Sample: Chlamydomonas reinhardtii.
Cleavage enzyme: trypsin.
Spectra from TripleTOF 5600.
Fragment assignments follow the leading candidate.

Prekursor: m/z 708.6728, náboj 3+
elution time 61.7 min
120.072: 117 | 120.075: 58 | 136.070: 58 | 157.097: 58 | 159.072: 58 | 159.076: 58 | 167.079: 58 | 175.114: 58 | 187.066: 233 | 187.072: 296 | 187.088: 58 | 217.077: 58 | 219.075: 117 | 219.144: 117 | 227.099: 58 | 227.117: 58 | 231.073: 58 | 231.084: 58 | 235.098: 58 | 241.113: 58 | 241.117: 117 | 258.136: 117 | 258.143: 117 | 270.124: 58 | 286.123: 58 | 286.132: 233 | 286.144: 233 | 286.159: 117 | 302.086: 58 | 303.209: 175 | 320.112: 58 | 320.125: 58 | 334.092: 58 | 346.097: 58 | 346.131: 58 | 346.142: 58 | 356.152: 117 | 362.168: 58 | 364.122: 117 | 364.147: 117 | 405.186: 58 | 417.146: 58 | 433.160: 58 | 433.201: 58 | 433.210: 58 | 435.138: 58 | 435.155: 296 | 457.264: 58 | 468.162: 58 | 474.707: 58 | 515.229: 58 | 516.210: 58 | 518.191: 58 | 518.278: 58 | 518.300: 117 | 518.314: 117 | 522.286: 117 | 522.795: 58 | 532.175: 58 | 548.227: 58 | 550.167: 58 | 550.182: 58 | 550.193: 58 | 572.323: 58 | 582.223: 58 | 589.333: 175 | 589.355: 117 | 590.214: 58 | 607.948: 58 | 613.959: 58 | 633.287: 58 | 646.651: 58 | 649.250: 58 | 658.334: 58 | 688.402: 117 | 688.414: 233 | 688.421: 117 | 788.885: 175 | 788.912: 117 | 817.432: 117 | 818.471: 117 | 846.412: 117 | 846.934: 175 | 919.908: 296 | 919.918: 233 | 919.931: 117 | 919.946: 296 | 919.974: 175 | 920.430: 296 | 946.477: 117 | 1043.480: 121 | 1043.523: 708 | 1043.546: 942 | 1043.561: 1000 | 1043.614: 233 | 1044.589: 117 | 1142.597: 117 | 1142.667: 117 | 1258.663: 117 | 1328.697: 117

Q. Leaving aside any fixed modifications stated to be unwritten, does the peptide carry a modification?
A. Yes. Mods: oxidation on M7.

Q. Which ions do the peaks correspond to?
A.
| m/z | ion |
|---|---|
| 303.209 | y2+ |
| 518.300 | y4+ |
| 589.333 | y5+ |
| 688.414 | y6+ |
| 946.477 | y8+ |
| 1043.546 | y9+ |
| 522.286 | y9++ |
| 1142.597 | y10+ |
| 1328.697 | y12+ |
| 788.885 | y14++ |
| 846.412 | y15++ |
| 919.931 | y16++ |
| 646.651 | y17+++ |
| 187.072 | b2+ |
| 286.144 | b3+ |
| 433.210 | b4+ |
| 548.227 | b5+ |
| 572.323 | y5-NH3+ |
| 159.076 | a2+ |
| 258.143 | a3+ |
| 320.125 | internal-TM(+15.99)A |
| 362.168 | internal-VFD |
| 435.155 | internal-DTM(+15.99)A |

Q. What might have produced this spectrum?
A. DAVFDTM(+15.99)ADVPEEVATNKR
Probability correct: 99%
Next best: -